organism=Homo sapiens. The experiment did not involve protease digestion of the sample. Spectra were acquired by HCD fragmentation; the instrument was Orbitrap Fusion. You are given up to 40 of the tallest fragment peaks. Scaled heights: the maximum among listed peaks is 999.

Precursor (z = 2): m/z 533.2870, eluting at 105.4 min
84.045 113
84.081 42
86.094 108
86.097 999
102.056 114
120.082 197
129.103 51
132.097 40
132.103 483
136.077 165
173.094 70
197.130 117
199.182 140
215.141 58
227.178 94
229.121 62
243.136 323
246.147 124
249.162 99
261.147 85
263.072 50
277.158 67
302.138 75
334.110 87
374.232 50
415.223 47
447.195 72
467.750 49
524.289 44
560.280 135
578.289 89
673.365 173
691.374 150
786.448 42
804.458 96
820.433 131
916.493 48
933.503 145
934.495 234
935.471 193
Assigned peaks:
ion	m/z
y1	132.103
y2	246.147
b2	227.178
b5	560.280
b6	673.365
b7	820.433
y2-NH3	229.121
y8-NH3	935.471
a2	199.182
p-H2O²⁺	524.289
int(DM[Oxidation])	263.072
int(ADM[Oxidation])	334.110
int(IADM[Oxidation])	447.195
Imm-L/I	86.097
Imm-F	120.082
Proposed sequence: IIADM[Oxidation]LFNL [0.99]
Chemical formula: C49H80N10O14S | Precursor error: +1.7 ppm | Matched intensity: 55% | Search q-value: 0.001 | Protein: Etoposide-induced protein 2.4 homolog (EI24, O14681) | Protein positions: 170-178 | Protein's organism: Homo sapiens | Precursor neutral mass: 1064.559 Da | Residues whose order the peaks leave open: A3-M5